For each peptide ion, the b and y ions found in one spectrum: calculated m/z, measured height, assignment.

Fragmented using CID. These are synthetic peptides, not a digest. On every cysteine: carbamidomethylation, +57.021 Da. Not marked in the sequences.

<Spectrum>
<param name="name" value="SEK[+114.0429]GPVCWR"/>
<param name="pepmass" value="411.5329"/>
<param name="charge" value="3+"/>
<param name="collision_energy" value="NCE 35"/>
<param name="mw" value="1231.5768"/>
<peaks>
  <p peak_mz="508.758" abundance="100" ion="y(7)^2+"/>
  <p peak_mz="521.229" abundance="86" ion="y(3)"/>
  <p peak_mz="356.685" abundance="39" ion="b(6)^2+"/>
  <p peak_mz="361.198" abundance="25" ion="y(2)"/>
  <p peak_mz="217.082" abundance="23" ion="b(2)"/>
  <p peak_mz="387.689" abundance="21" ion="y(6)^2+"/>
  <p peak_mz="261.118" abundance="20" ion="y(3)^2+"/>
  <p peak_mz="359.179" abundance="15" ion="y(5)^2+"/>
  <p peak_mz="436.700" abundance="13" ion="b(7)^2+"/>
  <p peak_mz="307.151" abundance="10" ion="b(5)^2+"/>
  <p peak_mz="459.220" abundance="10" ion="b(3)"/>
  <p peak_mz="516.241" abundance="10" ion="b(4)"/>
  <p peak_mz="620.297" abundance="10" ion="y(4)"/>
  <p peak_mz="712.362" abundance="6" ion="b(6)"/>
  <p peak_mz="175.119" abundance="3" ion="y(1)"/>
  <p peak_mz="717.350" abundance="3" ion="y(5)"/>
  <p peak_mz="230.114" abundance="2" ion="b(3)^2+"/>
  <p peak_mz="258.624" abundance="2" ion="b(4)^2+"/>
  <p peak_mz="529.740" abundance="2" ion="b(8)^2+"/>
  <p peak_mz="573.280" abundance="2" ion="y(8)^2+"/>
  <p peak_mz="613.294" abundance="2" ion="b(5)"/>
  <p peak_mz="310.652" abundance="1" ion="y(4)^2+"/>
  <p peak_mz="774.372" abundance="1" ion="y(6)"/>
</peaks>
</Spectrum>

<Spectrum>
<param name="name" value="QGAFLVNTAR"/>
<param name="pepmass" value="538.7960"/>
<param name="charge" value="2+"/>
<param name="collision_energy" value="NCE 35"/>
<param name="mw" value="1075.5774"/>
<peaks>
  <p peak_mz="560.315" abundance="100" ion="y(5)"/>
  <p peak_mz="461.247" abundance="84" ion="y(4)"/>
  <p peak_mz="673.399" abundance="47" ion="y(6)"/>
  <p peak_mz="820.468" abundance="32" ion="y(7)"/>
  <p peak_mz="257.124" abundance="11" ion="b(3)"/>
  <p peak_mz="347.204" abundance="11" ion="y(3)"/>
  <p peak_mz="517.277" abundance="11" ion="b(5)"/>
  <p peak_mz="891.505" abundance="11" ion="y(8)"/>
  <p peak_mz="246.156" abundance="5" ion="y(2)"/>
  <p peak_mz="404.193" abundance="5" ion="b(4)"/>
  <p peak_mz="410.737" abundance="5" ion="y(7)^2+"/>
  <p peak_mz="616.345" abundance="5" ion="b(6)"/>
</peaks>
</Spectrum>

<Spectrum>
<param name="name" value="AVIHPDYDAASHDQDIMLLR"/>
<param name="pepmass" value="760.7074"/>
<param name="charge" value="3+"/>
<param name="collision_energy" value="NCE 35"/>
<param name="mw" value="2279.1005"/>
<peaks>
  <p peak_mz="930.433" abundance="100" ion="y(16)^2+"/>
  <p peak_mz="685.348" abundance="16" ion="y(12)^2+"/>
  <p peak_mz="998.963" abundance="16" ion="y(17)^2+"/>
  <p peak_mz="1003.524" abundance="15" ion="y(8)"/>
  <p peak_mz="645.412" abundance="11" ion="y(5)"/>
  <p peak_mz="742.862" abundance="11" ion="y(13)^2+"/>
  <p peak_mz="421.256" abundance="9" ion="b(4)"/>
  <p peak_mz="818.355" abundance="8" ion="b(15)^2+"/>
  <p peak_mz="824.393" abundance="8" ion="y(14)^2+"/>
  <p peak_mz="570.795" abundance="6" ion="y(9)^2+"/>
  <p peak_mz="614.311" abundance="6" ion="y(10)^2+"/>
  <p peak_mz="633.336" abundance="6" ion="b(6)"/>
  <p peak_mz="888.497" abundance="6" ion="y(7)"/>
  <p peak_mz="911.426" abundance="6" ion="b(8)"/>
  <p peak_mz="696.813" abundance="5" ion="b(13)^2+"/>
  <p peak_mz="1053.500" abundance="5" ion="b(10)"/>
  <p peak_mz="1055.505" abundance="5" ion="y(18)^2+"/>
  <p peak_mz="1140.583" abundance="5" ion="y(9)"/>
  <p peak_mz="532.328" abundance="4" ion="y(4)"/>
  <p peak_mz="881.907" abundance="4" ion="y(15)^2+"/>
  <p peak_mz="982.463" abundance="4" ion="b(9)"/>
  <p peak_mz="639.299" abundance="3" ion="b(12)^2+"/>
  <p peak_mz="874.897" abundance="3" ion="b(16)^2+"/>
  <p peak_mz="1227.615" abundance="3" ion="y(10)"/>
  <p peak_mz="401.287" abundance="2" ion="y(3)"/>
  <p peak_mz="491.735" abundance="2" ion="b(9)^2+"/>
  <p peak_mz="649.830" abundance="2" ion="y(11)^2+"/>
  <p peak_mz="940.418" abundance="2" ion="b(17)^2+"/>
  <p peak_mz="996.960" abundance="2" ion="b(18)^2+"/>
  <p peak_mz="502.266" abundance="1" ion="y(8)^2+"/>
  <p peak_mz="518.309" abundance="1" ion="b(5)"/>
  <p peak_mz="1369.689" abundance="1" ion="y(12)"/>
</peaks>
</Spectrum>

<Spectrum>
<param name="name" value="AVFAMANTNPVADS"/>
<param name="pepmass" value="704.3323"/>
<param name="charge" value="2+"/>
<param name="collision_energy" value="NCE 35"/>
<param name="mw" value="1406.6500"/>
<peaks>
  <p peak_mz="591.296" abundance="100" ion="b(6)"/>
  <p peak_mz="920.429" abundance="95" ion="b(9)"/>
  <p peak_mz="488.235" abundance="87" ion="y(5)"/>
  <p peak_mz="817.369" abundance="82" ion="y(8)"/>
  <p peak_mz="520.259" abundance="74" ion="b(5)"/>
  <p peak_mz="888.406" abundance="68" ion="y(9)"/>
  <p peak_mz="602.278" abundance="55" ion="y(6)"/>
  <p peak_mz="1116.551" abundance="50" ion="b(11)"/>
  <p peak_mz="1187.588" abundance="45" ion="b(12)"/>
  <p peak_mz="1019.446" abundance="37" ion="y(10)"/>
  <p peak_mz="1090.483" abundance="37" ion="y(11)"/>
  <p peak_mz="806.387" abundance="34" ion="b(8)"/>
  <p peak_mz="389.218" abundance="26" ion="b(4)"/>
  <p peak_mz="318.181" abundance="21" ion="b(3)"/>
  <p peak_mz="292.114" abundance="13" ion="y(3)"/>
  <p peak_mz="221.077" abundance="11" ion="y(2)"/>
  <p peak_mz="1017.482" abundance="8" ion="b(10)"/>
  <p peak_mz="391.182" abundance="3" ion="y(4)"/>
  <p peak_mz="1237.552" abundance="3" ion="y(12)"/>
</peaks>
</Spectrum>

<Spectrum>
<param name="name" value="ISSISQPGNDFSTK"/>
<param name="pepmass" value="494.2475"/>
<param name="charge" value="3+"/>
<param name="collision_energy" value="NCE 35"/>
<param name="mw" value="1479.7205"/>
<peaks>
  <p peak_mz="482.261" abundance="100" ion="y(4)"/>
  <p peak_mz="433.206" abundance="20" ion="y(8)^2+"/>
  <p peak_mz="865.405" abundance="6" ion="y(8)"/>
  <p peak_mz="488.271" abundance="5" ion="b(5)"/>
  <p peak_mz="616.330" abundance="5" ion="b(6)"/>
  <p peak_mz="640.810" abundance="5" ion="y(12)^2+"/>
  <p peak_mz="201.123" abundance="2" ion="b(2)"/>
  <p peak_mz="401.239" abundance="2" ion="b(4)"/>
  <p peak_mz="597.288" abundance="2" ion="y(5)"/>
  <p peak_mz="684.326" abundance="2" ion="y(13)^2+"/>
  <p peak_mz="711.331" abundance="2" ion="y(6)"/>
</peaks>
</Spectrum>

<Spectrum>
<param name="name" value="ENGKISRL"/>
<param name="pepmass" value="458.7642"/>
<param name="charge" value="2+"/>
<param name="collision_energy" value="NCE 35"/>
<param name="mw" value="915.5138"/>
<peaks>
  <p peak_mz="393.217" abundance="100" ion="b(7)^2+"/>
  <p peak_mz="488.319" abundance="69" ion="y(4)"/>
  <p peak_mz="394.243" abundance="60" ion="y(7)^2+"/>
  <p peak_mz="375.235" abundance="58" ion="y(3)"/>
  <p peak_mz="673.436" abundance="23" ion="y(6)"/>
  <p peak_mz="337.221" abundance="19" ion="y(6)^2+"/>
  <p peak_mz="616.414" abundance="8" ion="y(5)"/>
  <p peak_mz="288.203" abundance="6" ion="y(2)"/>
  <p peak_mz="542.293" abundance="6" ion="b(5)"/>
  <p peak_mz="244.093" abundance="5" ion="b(2)"/>
  <p peak_mz="787.478" abundance="5" ion="y(7)"/>
  <p peak_mz="308.711" abundance="4" ion="y(5)^2+"/>
  <p peak_mz="301.114" abundance="2" ion="b(3)"/>
  <p peak_mz="429.209" abundance="2" ion="b(4)"/>
  <p peak_mz="785.426" abundance="2" ion="b(7)"/>
  <p peak_mz="271.650" abundance="1" ion="b(5)^2+"/>
  <p peak_mz="315.166" abundance="1" ion="b(6)^2+"/>
  <p peak_mz="629.325" abundance="1" ion="b(6)"/>
</peaks>
</Spectrum>

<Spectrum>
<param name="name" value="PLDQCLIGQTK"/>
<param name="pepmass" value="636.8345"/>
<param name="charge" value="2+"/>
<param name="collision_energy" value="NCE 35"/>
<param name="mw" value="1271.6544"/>
<peaks>
  <p peak_mz="1062.525" abundance="100" ion="y(9)"/>
  <p peak_mz="433.241" abundance="86" ion="y(4)"/>
  <p peak_mz="840.428" abundance="77" ion="b(7)"/>
  <p peak_mz="546.325" abundance="54" ion="y(5)"/>
  <p peak_mz="614.260" abundance="49" ion="b(5)"/>
  <p peak_mz="819.439" abundance="49" ion="y(7)"/>
  <p peak_mz="727.344" abundance="43" ion="b(6)"/>
  <p peak_mz="947.498" abundance="40" ion="y(8)"/>
  <p peak_mz="326.171" abundance="31" ion="b(3)"/>
  <p peak_mz="454.230" abundance="26" ion="b(4)"/>
  <p peak_mz="659.409" abundance="26" ion="y(6)"/>
  <p peak_mz="531.766" abundance="23" ion="y(9)^2+"/>
  <p peak_mz="897.450" abundance="20" ion="b(8)"/>
  <p peak_mz="1175.609" abundance="20" ion="y(10)"/>
  <p peak_mz="211.144" abundance="17" ion="b(2)"/>
  <p peak_mz="1126.556" abundance="17" ion="b(10)"/>
  <p peak_mz="248.160" abundance="14" ion="y(2)"/>
  <p peak_mz="1025.508" abundance="14" ion="b(9)"/>
  <p peak_mz="376.219" abundance="11" ion="y(3)"/>
  <p peak_mz="588.308" abundance="11" ion="y(10)^2+"/>
  <p peak_mz="410.223" abundance="9" ion="y(7)^2+"/>
  <p peak_mz="474.253" abundance="9" ion="y(8)^2+"/>
  <p peak_mz="330.208" abundance="3" ion="y(6)^2+"/>
</peaks>
</Spectrum>

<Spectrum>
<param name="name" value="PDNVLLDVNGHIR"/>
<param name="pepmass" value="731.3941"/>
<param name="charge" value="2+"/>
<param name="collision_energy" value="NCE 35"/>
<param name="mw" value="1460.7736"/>
<peaks>
  <p peak_mz="923.506" abundance="100" ion="y(8)"/>
  <p peak_mz="810.422" abundance="84" ion="y(7)"/>
  <p peak_mz="1036.590" abundance="84" ion="y(9)"/>
  <p peak_mz="695.395" abundance="44" ion="y(6)"/>
  <p peak_mz="625.354" abundance="36" ion="y(11)^2+"/>
  <p peak_mz="596.326" abundance="34" ion="y(5)"/>
  <p peak_mz="1037.526" abundance="31" ion="b(10)"/>
  <p peak_mz="426.198" abundance="25" ion="b(4)"/>
  <p peak_mz="327.130" abundance="21" ion="b(3)"/>
  <p peak_mz="539.282" abundance="21" ion="b(5)"/>
  <p peak_mz="652.366" abundance="19" ion="b(6)"/>
  <p peak_mz="767.393" abundance="18" ion="b(7)"/>
  <p peak_mz="482.283" abundance="15" ion="y(4)"/>
  <p peak_mz="1287.669" abundance="9" ion="b(12)"/>
  <p peak_mz="1174.585" abundance="8" ion="b(11)"/>
  <p peak_mz="866.462" abundance="7" ion="b(8)"/>
  <p peak_mz="1135.658" abundance="7" ion="y(10)"/>
  <p peak_mz="425.262" abundance="6" ion="y(3)"/>
  <p peak_mz="682.868" abundance="6" ion="y(12)^2+"/>
  <p peak_mz="980.505" abundance="5" ion="b(9)"/>
  <p peak_mz="288.203" abundance="4" ion="y(2)"/>
  <p peak_mz="644.338" abundance="4" ion="b(12)^2+"/>
  <p peak_mz="1249.701" abundance="4" ion="y(11)"/>
  <p peak_mz="213.087" abundance="2" ion="b(2)"/>
  <p peak_mz="568.333" abundance="2" ion="y(10)^2+"/>
</peaks>
</Spectrum>

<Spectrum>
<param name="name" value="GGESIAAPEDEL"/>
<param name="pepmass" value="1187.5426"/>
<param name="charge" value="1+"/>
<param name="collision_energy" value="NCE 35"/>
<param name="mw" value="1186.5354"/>
<peaks>
  <p peak_mz="602.267" abundance="100" ion="y(5)"/>
  <p peak_mz="673.304" abundance="26" ion="y(6)"/>
  <p peak_mz="1056.448" abundance="19" ion="b(11)"/>
  <p peak_mz="744.341" abundance="13" ion="y(7)"/>
  <p peak_mz="586.283" abundance="8" ion="b(7)"/>
  <p peak_mz="927.405" abundance="5" ion="b(10)"/>
  <p peak_mz="812.378" abundance="4" ion="b(9)"/>
  <p peak_mz="944.457" abundance="3" ion="y(9)"/>
  <p peak_mz="857.425" abundance="2" ion="y(8)"/>
</peaks>
</Spectrum>

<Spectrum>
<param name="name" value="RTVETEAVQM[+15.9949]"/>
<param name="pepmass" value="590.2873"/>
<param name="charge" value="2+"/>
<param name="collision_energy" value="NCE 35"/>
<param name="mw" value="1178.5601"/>
<peaks>
  <p peak_mz="886.463" abundance="100" ion="b(8)"/>
  <p peak_mz="1014.521" abundance="42" ion="b(9)"/>
  <p peak_mz="294.112" abundance="38" ion="y(2)"/>
  <p peak_mz="787.394" abundance="24" ion="b(7)"/>
  <p peak_mz="716.357" abundance="14" ion="b(6)"/>
  <p peak_mz="393.180" abundance="13" ion="y(3)"/>
  <p peak_mz="464.217" abundance="13" ion="y(4)"/>
  <p peak_mz="443.735" abundance="9" ion="b(8)^2+"/>
  <p peak_mz="486.267" abundance="7" ion="b(4)"/>
  <p peak_mz="694.308" abundance="5" ion="y(6)"/>
  <p peak_mz="394.201" abundance="4" ion="b(7)^2+"/>
  <p peak_mz="357.224" abundance="3" ion="b(3)"/>
  <p peak_mz="507.764" abundance="3" ion="b(9)^2+"/>
  <p peak_mz="823.350" abundance="2" ion="y(7)"/>
  <p peak_mz="166.053" abundance="1" ion="y(1)"/>
</peaks>
</Spectrum>

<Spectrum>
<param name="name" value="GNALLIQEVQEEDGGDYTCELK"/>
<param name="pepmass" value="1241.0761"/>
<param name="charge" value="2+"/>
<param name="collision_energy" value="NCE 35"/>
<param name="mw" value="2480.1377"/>
<peaks>
  <p peak_mz="1195.632" abundance="100" ion="b(11)"/>
  <p peak_mz="1157.478" abundance="95" ion="y(10)"/>
  <p peak_mz="1415.563" abundance="85" ion="y(12)"/>
  <p peak_mz="938.531" abundance="73" ion="b(9)"/>
  <p peak_mz="1439.701" abundance="56" ion="b(13)"/>
  <p peak_mz="1642.690" abundance="56" ion="y(14)"/>
  <p peak_mz="650.318" abundance="46" ion="y(5)"/>
  <p peak_mz="813.381" abundance="44" ion="y(6)"/>
  <p peak_mz="1543.622" abundance="41" ion="y(13)"/>
  <p peak_mz="1899.791" abundance="41" ion="y(16)"/>
  <p peak_mz="1066.589" abundance="39" ion="b(10)"/>
  <p peak_mz="1496.723" abundance="39" ion="b(14)"/>
  <p peak_mz="1286.521" abundance="37" ion="y(11)"/>
  <p peak_mz="839.462" abundance="32" ion="b(8)"/>
  <p peak_mz="1155.544" abundance="32" ion="y(20)^2+"/>
  <p peak_mz="1553.744" abundance="32" ion="b(15)"/>
  <p peak_mz="549.270" abundance="29" ion="y(4)"/>
  <p peak_mz="582.361" abundance="29" ion="b(6)"/>
  <p peak_mz="1324.674" abundance="27" ion="b(12)"/>
  <p peak_mz="1042.451" abundance="24" ion="y(9)"/>
  <p peak_mz="1006.941" abundance="17" ion="y(17)^2+"/>
  <p peak_mz="1120.025" abundance="17" ion="y(19)^2+"/>
  <p peak_mz="1771.733" abundance="17" ion="y(15)"/>
  <p peak_mz="1932.882" abundance="15" ion="b(18)"/>
  <p peak_mz="389.239" abundance="12" ion="y(3)"/>
  <p peak_mz="985.430" abundance="12" ion="y(8)"/>
  <p peak_mz="1831.834" abundance="12" ion="b(17)"/>
  <p peak_mz="643.764" abundance="10" ion="y(11)^2+"/>
  <p peak_mz="469.277" abundance="7" ion="b(5)"/>
  <p peak_mz="710.420" abundance="7" ion="b(7)"/>
  <p peak_mz="928.408" abundance="7" ion="y(7)"/>
  <p peak_mz="950.399" abundance="7" ion="y(16)^2+"/>
  <p peak_mz="1063.483" abundance="5" ion="y(18)^2+"/>
</peaks>
</Spectrum>

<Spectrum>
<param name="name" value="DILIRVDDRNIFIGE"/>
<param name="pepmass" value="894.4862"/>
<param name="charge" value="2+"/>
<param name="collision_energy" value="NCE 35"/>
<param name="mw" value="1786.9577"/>
<peaks>
  <p peak_mz="836.973" abundance="100" ion="y(14)^2+"/>
  <p peak_mz="825.483" abundance="72" ion="b(7)"/>
  <p peak_mz="963.489" abundance="67" ion="y(8)"/>
  <p peak_mz="848.462" abundance="63" ion="y(7)"/>
  <p peak_mz="940.510" abundance="54" ion="b(8)"/>
  <p peak_mz="710.456" abundance="12" ion="b(6)"/>
  <p peak_mz="735.907" abundance="12" ion="b(12)^2+"/>
  <p peak_mz="792.449" abundance="12" ion="b(13)^2+"/>
  <p peak_mz="820.960" abundance="9" ion="b(14)^2+"/>
  <p peak_mz="605.831" abundance="7" ion="b(10)^2+"/>
  <p peak_mz="1177.585" abundance="7" ion="y(10)"/>
  <p peak_mz="1078.516" abundance="6" ion="y(9)"/>
  <p peak_mz="611.388" abundance="5" ion="b(5)"/>
  <p peak_mz="662.373" abundance="4" ion="b(11)^2+"/>
  <p peak_mz="548.809" abundance="3" ion="b(9)^2+"/>
  <p peak_mz="667.347" abundance="3" ion="y(11)^2+"/>
  <p peak_mz="780.431" abundance="3" ion="y(13)^2+"/>
  <p peak_mz="342.202" abundance="2" ion="b(3)"/>
  <p peak_mz="723.889" abundance="2" ion="y(12)^2+"/>
  <p peak_mz="1096.611" abundance="2" ion="b(9)"/>
  <p peak_mz="455.286" abundance="1" ion="b(4)"/>
  <p peak_mz="465.234" abundance="1" ion="y(4)"/>
  <p peak_mz="539.762" abundance="1" ion="y(9)^2+"/>
  <p peak_mz="692.361" abundance="1" ion="y(6)"/>
</peaks>
</Spectrum>

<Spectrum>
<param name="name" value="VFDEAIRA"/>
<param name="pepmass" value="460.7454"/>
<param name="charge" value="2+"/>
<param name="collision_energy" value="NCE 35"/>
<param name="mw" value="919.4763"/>
<peaks>
  <p peak_mz="674.347" abundance="100" ion="y(6)"/>
  <p peak_mz="675.335" abundance="41" ion="b(6)"/>
  <p peak_mz="247.144" abundance="35" ion="b(2)"/>
  <p peak_mz="416.222" abundance="33" ion="b(7)^2+"/>
  <p peak_mz="246.156" abundance="26" ion="y(2)"/>
  <p peak_mz="359.240" abundance="14" ion="y(3)"/>
  <p peak_mz="430.277" abundance="14" ion="y(4)"/>
  <p peak_mz="559.320" abundance="14" ion="y(5)"/>
  <p peak_mz="362.171" abundance="12" ion="b(3)"/>
  <p peak_mz="821.415" abundance="8" ion="y(7)"/>
  <p peak_mz="562.251" abundance="7" ion="b(5)"/>
  <p peak_mz="411.211" abundance="6" ion="y(7)^2+"/>
  <p peak_mz="491.214" abundance="6" ion="b(4)"/>
</peaks>
</Spectrum>